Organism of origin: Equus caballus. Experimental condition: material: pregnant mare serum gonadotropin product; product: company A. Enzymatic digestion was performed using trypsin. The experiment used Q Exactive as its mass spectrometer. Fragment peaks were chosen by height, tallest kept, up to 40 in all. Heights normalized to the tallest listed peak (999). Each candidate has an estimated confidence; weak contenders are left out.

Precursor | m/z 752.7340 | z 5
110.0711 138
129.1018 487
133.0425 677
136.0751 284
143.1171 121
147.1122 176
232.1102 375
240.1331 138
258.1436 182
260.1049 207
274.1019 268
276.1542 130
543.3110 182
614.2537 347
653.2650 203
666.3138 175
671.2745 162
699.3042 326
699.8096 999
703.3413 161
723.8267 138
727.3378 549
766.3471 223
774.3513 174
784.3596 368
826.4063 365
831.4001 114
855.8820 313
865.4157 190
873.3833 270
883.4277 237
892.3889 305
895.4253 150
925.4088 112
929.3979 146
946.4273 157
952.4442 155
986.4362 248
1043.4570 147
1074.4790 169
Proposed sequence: EFH(cam)EAIVC(cam)VGMDKSEIM(ox)YTDEKQDQC(cam)GPLEK (confidence 0.40) / (cam)-EFHEAIVC(cam)VGMDKSEIM(ox)YTDEKQDQC(cam)GPLEK (confidence 0.20) / E(cam)FHEAIVC(cam)VGMDKSEIM(ox)YTDEKQDQC(cam)GPLEK (confidence 0.05) / EFHE(cam)AIVC(cam)VGMDKSEIM(ox)YTDEKQDQC(cam)GPLEK (confidence 0.05)
The doubt is over which residue is modified.
Neutral mass: 3758.634 Da
Fragment assignments (best match):
* 147.1122 = y1+
* 276.1542 = y2+
* 543.3110 = y5+
* 703.3413 = y6+
* 831.4001 = y7+
* 946.4273 = y8+
* 1074.4790 = y9+
* 666.3138 = y11++
* 723.8267 = y12++
* 774.3513 = y13++
* 855.8820 = y14++
* 929.3979 = y15++
* 873.3833 = y22+++
* 671.2745 = b5+
* 784.3596 = b6+
* 883.4277 = b7+
* 1043.4570 = b8+
* 129.1018 = y1-H2O+
* 258.1436 = y2-H2O+
* 653.2650 = b5-H2O+
* 766.3471 = b6-H2O+
* 865.4157 = b7-H2O+
* 232.1102 = internal VC(cam)-CO
* 260.1049 = internal VC(cam)
* 110.0711 = imm H
* 133.0425 = imm C(cam)
* 136.0751 = imm Y